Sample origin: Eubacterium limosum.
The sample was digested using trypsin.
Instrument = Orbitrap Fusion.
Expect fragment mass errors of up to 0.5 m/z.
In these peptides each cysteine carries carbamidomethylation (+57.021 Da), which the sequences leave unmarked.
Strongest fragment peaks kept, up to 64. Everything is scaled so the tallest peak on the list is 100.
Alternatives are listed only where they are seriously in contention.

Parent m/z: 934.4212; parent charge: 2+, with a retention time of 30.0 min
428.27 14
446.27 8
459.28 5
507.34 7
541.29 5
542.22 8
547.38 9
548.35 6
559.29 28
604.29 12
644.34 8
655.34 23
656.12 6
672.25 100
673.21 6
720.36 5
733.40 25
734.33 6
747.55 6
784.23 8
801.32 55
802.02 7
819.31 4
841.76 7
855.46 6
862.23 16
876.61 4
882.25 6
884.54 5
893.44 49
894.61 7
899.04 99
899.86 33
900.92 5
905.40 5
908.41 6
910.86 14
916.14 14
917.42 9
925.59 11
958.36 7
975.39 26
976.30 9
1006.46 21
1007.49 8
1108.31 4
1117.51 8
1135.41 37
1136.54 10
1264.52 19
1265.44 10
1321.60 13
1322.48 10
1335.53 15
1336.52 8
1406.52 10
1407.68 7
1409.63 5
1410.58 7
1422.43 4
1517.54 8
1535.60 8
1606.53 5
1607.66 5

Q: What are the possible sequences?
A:
- GQFEAAEEICGETLADK: confident, 99%

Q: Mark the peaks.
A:
* 446.27 = y(4)
* 547.38 = y(5)
* 893.44 = y(8)
* 1006.46 = y(9)
* 1264.52 = y(11)
* 1335.53 = y(12)
* 1406.52 = y(13)
* 841.76 = y(15)++
* 604.29 = b(6)
* 862.23 = b(8)
* 975.39 = b(9)
* 1321.60 = b(12)
* 1422.43 = b(13)
* 1606.53 = b(15)
* 428.27 = y(4)-H2O
* 559.29 = y(10)-H2O++
* 958.36 = b(9)-NH3
* 733.40 = y(7) or b(7)
* 1135.41 = y(10) or b(10)
* 1517.54 = b(14)-H2O or y(14)-H2O
* 1535.60 = y(14) or b(14)
* 925.59 = p-H2O++
* 894.61 = y(8) 13C
* 976.30 = b(9) 13C
* 1007.49 = y(9) 13C
* 1265.44 = y(11) 13C
* 1322.48 = b(12) 13C
* 1336.52 = y(12) 13C
* 1407.68 = y(13) 13C
* 1607.66 = b(15) 13C

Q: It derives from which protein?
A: Aldehyde:ferredoxin oxidoreductase (B2M23_04655, A0AAC9W1N6), residues 256 to 272 (shared; other genes: 2).

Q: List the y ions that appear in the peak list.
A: y4, y5, y8, y9, y11, y12, y13 and y15.

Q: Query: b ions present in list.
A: b6, b8, b9, b12, b13 and b15.